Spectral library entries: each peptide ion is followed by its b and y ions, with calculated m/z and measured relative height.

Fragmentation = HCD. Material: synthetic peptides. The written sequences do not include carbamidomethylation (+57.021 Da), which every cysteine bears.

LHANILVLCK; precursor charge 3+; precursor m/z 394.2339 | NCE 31
147.113 53 y1
251.150 80 b2
307.143 100 y2
322.187 29 b3
420.228 56 y3
436.230 72 b4
519.296 80 y4
549.314 88 b5
632.380 11 y5
662.398 6 b6

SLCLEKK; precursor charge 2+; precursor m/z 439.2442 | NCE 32
147.113 16 y1
201.123 20 b2
275.208 31 y2
339.186 19 y5^2
361.154 10 b3
395.728 13 y6^2
404.250 12 y3
517.334 22 y4
677.365 100 y5
790.449 4 y6

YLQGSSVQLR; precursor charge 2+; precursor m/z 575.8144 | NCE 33
175.119 12 y1
277.155 23 b2
288.203 10 y2
301.685 1 y5^2
345.201 1 y6^2
405.213 6 b3
416.262 24 y3
437.741 5 y8^2
462.235 1 b4
494.283 2 y9^2
515.330 10 y4
549.267 1 b5
602.362 15 y5
689.394 18 y6
735.367 1 b7
746.416 100 y7
874.474 85 y8
987.558 5 y9

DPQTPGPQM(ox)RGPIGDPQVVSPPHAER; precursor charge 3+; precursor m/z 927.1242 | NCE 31
175.119 8 y1
213.087 14 b2
341.146 26 b3
353.685 9 y6^2
375.199 2 y3
442.193 57 b4
608.825 21 y11^2
696.340 2 b13^2
706.363 39 y6
724.851 6 b14^2
751.392 2 y14^2
782.365 3 b15^2
793.395 40 y7
892.464 45 y8
894.920 6 b17^2
906.479 6 y17^2
944.455 5 b18^2
991.532 21 y9
1092.553 6 y20^2
1119.591 5 y10
1121.063 7 y21^2
1169.590 100 y22^2
1216.643 86 y11
1220.114 15 y23^2
1284.143 5 y24^2
1388.692 8 y13
1448.695 4 b14
1563.722 6 b15

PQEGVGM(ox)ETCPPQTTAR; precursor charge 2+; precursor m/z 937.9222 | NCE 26
175.119 15 y1
226.119 41 b2
246.156 11 y2
347.204 8 y3
355.161 38 b3
412.183 23 b4
448.251 7 y4
511.251 34 b5
673.363 13 y6
760.845 7 y14^2
770.416 100 y7
825.367 21 y15^2
844.351 10 b8
889.396 7 y16^2
930.446 35 y8
945.398 11 b9
1031.494 23 y9
1105.429 19 b10
1160.536 13 y10
1307.572 8 y11
1364.593 30 y12
1649.726 9 y15